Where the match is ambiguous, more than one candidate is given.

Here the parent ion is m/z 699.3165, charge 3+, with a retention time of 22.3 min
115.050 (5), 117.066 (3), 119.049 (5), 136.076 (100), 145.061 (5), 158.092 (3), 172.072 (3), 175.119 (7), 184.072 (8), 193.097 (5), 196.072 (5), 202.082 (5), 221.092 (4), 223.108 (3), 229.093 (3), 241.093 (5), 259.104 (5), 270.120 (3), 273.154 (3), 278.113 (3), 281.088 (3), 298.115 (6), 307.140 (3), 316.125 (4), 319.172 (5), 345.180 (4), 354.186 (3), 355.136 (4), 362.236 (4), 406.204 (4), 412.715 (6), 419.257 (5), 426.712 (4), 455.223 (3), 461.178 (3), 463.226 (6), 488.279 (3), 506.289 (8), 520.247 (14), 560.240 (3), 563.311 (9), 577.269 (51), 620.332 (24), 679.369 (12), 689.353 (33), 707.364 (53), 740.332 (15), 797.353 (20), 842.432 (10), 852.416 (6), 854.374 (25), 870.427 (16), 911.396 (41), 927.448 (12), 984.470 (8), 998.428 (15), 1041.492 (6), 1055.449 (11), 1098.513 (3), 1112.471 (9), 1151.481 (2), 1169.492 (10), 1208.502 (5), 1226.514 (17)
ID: [TMTpro]-GGSGGSYGGGGSGGGYGGGSGSR
Estimated probability: 99%
PTMs: a TMTpro tag on the N-terminus | Elemental formula: C77[13C]7H127N27[15N]2O34 | Calculated monoisotopic mass: 2094.9276 Da | Precursor error: +0.0 ppm | Bond coverage: 21 of 22
Annotated peaks: int GG at 115.050; int GS-CO at 117.066; imm. Y at 136.076; int GS at 145.061; y(1)-NH3 at 158.092; int GGG at 172.072; y(1) at 175.119; int GSG-H2O at 184.072; int YG-CO at 193.097; int GSG at 202.082; int YG at 221.092; int GGGG at 229.093; int GSGG at 259.104; int YGG at 278.113; y(3) at 319.172; b(1) at 362.236; y(4) at 406.204; b(2) at 419.257; y(5) at 463.226; b(3)-H2O at 488.279; b(3) at 506.289; y(6) at 520.247; y(7)-NH3 at 560.240; b(4) at 563.311; y(7) at 577.269; b(5) at 620.332; a(6) at 679.369; b(6)-H2O at 689.353; b(6) at 707.364; y(8) at 740.332; y(9) at 797.353; a(7) at 842.432; b(7)-H2O at 852.416; y(10) at 854.374; b(7) at 870.427; y(11) at 911.396; b(8) at 927.448; b(9) at 984.470; y(12) at 998.428; b(10) at 1041.492; y(13) at 1055.449; b(11) at 1098.513; y(14) at 1112.471; y(15)-H2O at 1151.481; y(15) at 1169.492; y(16)-H2O at 1208.502; y(16) at 1226.514

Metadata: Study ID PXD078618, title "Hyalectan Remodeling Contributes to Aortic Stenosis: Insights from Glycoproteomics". Organism of origin: Homo sapiens. Experimental condition: material: aortic valve leaflet; extract: guanidine HCl extract, glycopeptide enriched (HILIC-Z); multiplexed groups: control valve, noncalcified and calcified regions of diseased valve, pooled reference. The digest was prepared with trypsin. Instrument: Orbitrap Ascend; fragmentation: HCD.